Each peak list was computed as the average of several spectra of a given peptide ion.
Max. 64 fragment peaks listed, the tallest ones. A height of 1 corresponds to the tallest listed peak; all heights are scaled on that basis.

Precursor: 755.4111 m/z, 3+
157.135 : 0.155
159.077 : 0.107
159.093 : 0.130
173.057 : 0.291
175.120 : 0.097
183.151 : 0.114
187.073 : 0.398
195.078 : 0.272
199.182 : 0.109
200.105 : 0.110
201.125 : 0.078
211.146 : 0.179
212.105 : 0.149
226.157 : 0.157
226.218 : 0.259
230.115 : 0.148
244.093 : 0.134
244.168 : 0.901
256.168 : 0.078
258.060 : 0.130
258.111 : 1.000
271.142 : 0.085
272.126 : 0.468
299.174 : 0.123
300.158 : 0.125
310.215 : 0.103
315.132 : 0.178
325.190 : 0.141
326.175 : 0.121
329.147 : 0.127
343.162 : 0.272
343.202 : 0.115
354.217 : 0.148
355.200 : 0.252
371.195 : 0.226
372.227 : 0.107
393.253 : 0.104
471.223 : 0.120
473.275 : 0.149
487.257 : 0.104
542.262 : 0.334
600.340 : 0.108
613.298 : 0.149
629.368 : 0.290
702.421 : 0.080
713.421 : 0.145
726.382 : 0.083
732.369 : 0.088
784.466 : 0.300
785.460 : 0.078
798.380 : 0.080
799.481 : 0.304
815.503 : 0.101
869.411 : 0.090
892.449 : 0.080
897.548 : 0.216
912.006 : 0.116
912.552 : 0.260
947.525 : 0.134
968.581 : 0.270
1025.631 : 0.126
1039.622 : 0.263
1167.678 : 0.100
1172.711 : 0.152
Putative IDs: {"ADALAGWVNH(cam)FLLGLGVTQPK": "99%"}
Formula: C105H162N28O28
Matched intensity: 46%
Protein: UPF0149 protein YgfB (ygfB, P0A8C4)
Residues: 102-122
Taxon: Escherichia coli
Stretches of unproven order: A1-D2, G6-H10, G14-L15, G16-V17, P20-K21
Fragment annotation: {"244.168": "y2", "372.227": "y3", "473.275": "y4", "629.368": "y6", "799.481": "y8", "912.552": "y9", "1025.631": "y10", "1172.711": "y11", "912.006": "y16++", "947.525": "y17++", "187.073": "b2", "258.111": "b3", "371.195": "b4", "226.157": "y2-H2O", "354.217": "y3-H2O", "355.200": "y3-NH3", "159.077": "a2", "230.115": "a3", "343.202": "a4", "201.125": "int VT", "256.168": "int ALA", "300.158": "int DAL", "159.093": "imm W"}

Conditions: Source species: Escherichia coli. Fragment ions were generated by HCD.